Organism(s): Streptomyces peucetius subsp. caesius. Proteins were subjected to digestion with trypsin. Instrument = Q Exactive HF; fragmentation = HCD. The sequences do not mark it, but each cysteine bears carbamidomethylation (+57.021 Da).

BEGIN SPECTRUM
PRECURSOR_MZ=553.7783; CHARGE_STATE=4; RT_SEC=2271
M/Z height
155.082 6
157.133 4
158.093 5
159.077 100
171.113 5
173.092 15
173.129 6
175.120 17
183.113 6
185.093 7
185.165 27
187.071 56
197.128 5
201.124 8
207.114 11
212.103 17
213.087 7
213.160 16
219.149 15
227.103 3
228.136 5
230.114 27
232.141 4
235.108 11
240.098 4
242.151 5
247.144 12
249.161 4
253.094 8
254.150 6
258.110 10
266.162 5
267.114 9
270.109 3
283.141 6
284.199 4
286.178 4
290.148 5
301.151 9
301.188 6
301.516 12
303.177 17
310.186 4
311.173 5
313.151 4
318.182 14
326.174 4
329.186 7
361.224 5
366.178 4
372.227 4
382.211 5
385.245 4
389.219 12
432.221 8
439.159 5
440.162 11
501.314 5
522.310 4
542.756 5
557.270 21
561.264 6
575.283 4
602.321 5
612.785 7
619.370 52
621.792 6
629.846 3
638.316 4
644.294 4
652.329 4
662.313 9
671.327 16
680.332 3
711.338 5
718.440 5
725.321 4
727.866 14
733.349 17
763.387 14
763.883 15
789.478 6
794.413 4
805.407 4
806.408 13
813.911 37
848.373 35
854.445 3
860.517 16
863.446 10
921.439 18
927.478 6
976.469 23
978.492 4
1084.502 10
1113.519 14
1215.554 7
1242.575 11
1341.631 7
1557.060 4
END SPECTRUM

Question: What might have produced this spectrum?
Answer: DAATGAVTAIVEHKDATEEQR (99%)

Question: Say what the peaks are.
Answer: 155.08 -> internal-AT-H2O, 158.09 -> y1-NH3, 159.08 -> a2, 171.11 -> internal-AV, 173.09 -> internal-AT, 173.13 -> internal-VT-CO, 175.12 -> y1, 183.11 -> internal-VT-H2O, 185.17 -> internal-IV-CO, 187.07 -> b2, 201.12 -> internal-VT, 213.16 -> internal-IV, 228.14 -> internal-GAV, 230.11 -> a3, 240.10 -> b3-H2O, 258.11 -> b3, 266.16 -> internal-HK, 284.20 -> internal-AIV, 286.18 -> internal-TAI, 301.15 -> internal-AATG, 303.18 -> y2, 366.18 -> internal-VEH, 385.25 -> internal-VTAI, 432.22 -> y3, 557.27 -> y9 2+, 561.26 -> y4, 612.79 -> y10-H2O 2+, 621.79 -> y10 2+, 644.29 -> y5-H2O, 652.33 -> y18 3+, 662.31 -> y5, 671.33 -> y11 2+, 727.87 -> y12 2+, 733.35 -> y6, 763.39 -> y13 2+, 763.88 -> y13 2+ isotope, 805.41 -> y14-NH3 2+, 813.91 -> y14 2+, 848.37 -> y7, 854.45 -> y15-H2O 2+, 863.45 -> y15 2+, 927.48 -> y17 2+, 976.47 -> y8, 1113.52 -> y9, 1242.58 -> y10, 1341.63 -> y11

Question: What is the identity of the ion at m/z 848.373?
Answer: m/z 848.373 is labelled y7, which refers to the last 7 residues (DATEEQR), charge 1+.

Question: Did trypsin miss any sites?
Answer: 1, C-terminal to K14.

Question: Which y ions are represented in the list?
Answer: y1, y2, y3, y4, y5, y6, y7, y8, y9, y10, y11, y12, y13, y14, y15, y17 and y18.

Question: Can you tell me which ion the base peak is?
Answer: The ion observed at m/z 159.077 is a2. It represents the first 2 residues (DA), charge 1+, minus CO.